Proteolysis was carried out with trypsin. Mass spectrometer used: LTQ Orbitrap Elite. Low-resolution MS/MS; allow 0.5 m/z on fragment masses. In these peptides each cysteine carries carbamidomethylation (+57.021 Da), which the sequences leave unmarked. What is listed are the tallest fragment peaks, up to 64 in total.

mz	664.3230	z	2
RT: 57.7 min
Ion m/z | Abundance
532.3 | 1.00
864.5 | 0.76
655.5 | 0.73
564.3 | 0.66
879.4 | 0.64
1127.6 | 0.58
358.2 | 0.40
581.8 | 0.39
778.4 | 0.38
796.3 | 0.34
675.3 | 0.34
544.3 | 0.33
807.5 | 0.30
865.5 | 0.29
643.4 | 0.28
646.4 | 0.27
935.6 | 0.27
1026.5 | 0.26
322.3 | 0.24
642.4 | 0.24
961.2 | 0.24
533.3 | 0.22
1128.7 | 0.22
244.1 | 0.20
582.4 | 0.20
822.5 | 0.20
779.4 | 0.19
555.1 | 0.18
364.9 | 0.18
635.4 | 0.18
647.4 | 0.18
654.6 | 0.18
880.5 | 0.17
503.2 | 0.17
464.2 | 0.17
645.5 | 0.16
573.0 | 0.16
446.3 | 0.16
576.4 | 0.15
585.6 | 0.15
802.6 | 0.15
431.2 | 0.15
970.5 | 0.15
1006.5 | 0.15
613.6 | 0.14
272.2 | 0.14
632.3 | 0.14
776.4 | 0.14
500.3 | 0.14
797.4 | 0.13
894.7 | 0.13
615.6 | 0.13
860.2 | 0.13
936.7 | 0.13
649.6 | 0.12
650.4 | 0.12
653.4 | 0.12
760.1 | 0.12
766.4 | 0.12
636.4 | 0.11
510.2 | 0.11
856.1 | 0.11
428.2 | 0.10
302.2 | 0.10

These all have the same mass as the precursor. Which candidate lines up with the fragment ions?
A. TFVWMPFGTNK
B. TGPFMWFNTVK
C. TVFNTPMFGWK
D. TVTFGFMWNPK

D, sequence TVTFGFMWNPK. b and y ion matches: 1 for A, 2 for B, 3 for C and 13 for D.

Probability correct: 0.90
Ions assigned: y2 = 244.1, y3 = 358.2, y4 = 544.3, y5 = 675.3, y6 = 822.5, y7 = 879.4, y8 = 1026.5, y9 = 1127.6, y9++ = 564.3, b3 = 302.2, b6 = 653.4, b8 = 970.5, b4-H2O = 431.2, b7-H2O = 766.4, precursor-H2O++ = 655.5, y7 isotope = 880.5, y9 isotope = 1128.7